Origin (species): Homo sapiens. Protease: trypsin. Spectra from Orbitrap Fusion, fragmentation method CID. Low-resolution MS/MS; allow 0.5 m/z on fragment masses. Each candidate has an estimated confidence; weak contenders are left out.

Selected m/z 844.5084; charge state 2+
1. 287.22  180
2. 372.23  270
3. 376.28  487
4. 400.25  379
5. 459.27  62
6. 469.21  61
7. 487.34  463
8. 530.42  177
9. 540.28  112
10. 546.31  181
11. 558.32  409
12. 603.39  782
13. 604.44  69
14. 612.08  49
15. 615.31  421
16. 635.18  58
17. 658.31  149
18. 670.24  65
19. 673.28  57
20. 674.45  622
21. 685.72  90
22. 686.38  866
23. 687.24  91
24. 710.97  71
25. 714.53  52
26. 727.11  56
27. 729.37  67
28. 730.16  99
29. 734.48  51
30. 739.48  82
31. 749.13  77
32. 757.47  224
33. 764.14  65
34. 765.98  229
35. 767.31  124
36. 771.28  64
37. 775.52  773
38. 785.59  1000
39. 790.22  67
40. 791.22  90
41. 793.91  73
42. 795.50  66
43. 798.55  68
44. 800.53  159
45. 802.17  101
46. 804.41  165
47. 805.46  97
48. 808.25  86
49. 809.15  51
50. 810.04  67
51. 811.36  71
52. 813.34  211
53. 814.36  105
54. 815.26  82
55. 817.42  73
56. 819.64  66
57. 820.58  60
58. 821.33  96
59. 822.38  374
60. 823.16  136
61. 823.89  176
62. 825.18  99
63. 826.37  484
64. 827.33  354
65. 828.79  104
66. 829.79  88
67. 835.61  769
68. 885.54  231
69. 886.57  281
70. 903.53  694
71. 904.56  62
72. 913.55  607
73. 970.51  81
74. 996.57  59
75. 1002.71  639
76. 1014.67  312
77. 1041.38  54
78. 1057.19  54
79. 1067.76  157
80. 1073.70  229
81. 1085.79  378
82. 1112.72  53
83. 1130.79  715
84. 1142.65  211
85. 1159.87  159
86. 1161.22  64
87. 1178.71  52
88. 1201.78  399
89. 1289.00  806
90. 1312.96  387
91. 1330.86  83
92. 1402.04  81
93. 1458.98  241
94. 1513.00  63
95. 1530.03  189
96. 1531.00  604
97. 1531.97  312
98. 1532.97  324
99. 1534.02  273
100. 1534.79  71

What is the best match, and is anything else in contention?
- (+229.16)-GISAGAVQTAGK(+42.01)K(+229.16) (prob. 99%)

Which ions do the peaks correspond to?
785.59: b7; 686.38: b6; 1289.00: y11; 603.39: y3; 775.52: y5; 835.61: prec-H2O^2; 1130.79: y9; 903.53: y6; 1002.71: y7; 674.45: y4; 913.55: b8; 376.28: y1; 487.34: b3; 615.31: b5; 558.32: b4; 1201.78: y10; 1312.96: b12; 400.25: b2; 1085.79: b10; 1014.67: b9; 886.57: y6-NH3; 372.23: a2; 885.54: y6-H2O or a8; 1073.70: y8; 757.47: y5-H2O or a7; 1142.65: b11; 546.31: y2; 287.22: b1; 530.42: a4; 1067.76: b10-H2O; 540.28: b4-H2O; 687.24: b6 isotope; 1402.04: y12; 604.44: y3 isotope; 904.56: y6 isotope; 459.27: a3; 469.21: b3-H2O; 996.57: b9-H2O; 1112.72: y9-H2O